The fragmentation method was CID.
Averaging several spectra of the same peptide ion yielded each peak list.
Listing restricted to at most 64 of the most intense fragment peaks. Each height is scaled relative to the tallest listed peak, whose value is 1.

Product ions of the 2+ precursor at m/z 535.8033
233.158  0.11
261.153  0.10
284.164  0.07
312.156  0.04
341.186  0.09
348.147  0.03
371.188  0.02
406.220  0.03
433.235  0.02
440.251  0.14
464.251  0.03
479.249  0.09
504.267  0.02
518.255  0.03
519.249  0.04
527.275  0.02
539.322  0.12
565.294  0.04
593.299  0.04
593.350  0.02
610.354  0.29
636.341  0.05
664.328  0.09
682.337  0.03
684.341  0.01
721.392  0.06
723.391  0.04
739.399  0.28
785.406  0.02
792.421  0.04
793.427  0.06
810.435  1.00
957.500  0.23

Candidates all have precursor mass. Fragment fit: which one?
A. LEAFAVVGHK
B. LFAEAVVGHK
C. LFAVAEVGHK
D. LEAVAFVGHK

It's B: LFAEAVVGHK. In terms of matched b and y ions, the counts are 7 for A, 10 for B, 8 for C and 5 for D.

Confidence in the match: 99%
Marked peaks:
- 233.16: a2
- 261.15: b2
- 284.16: y2
- 341.19: y3
- 348.15: int(FAE)
- 371.19: int(AEAV)
- 440.25: y4
- 479.25: y9++
- 527.28: parent-NH3++
- 539.32: y5
- 610.35: y6
- 721.39: y7-H2O
- 739.40: y7
- 792.42: y8-H2O
- 793.43: y8-NH3
- 810.44: y8
- 957.50: y9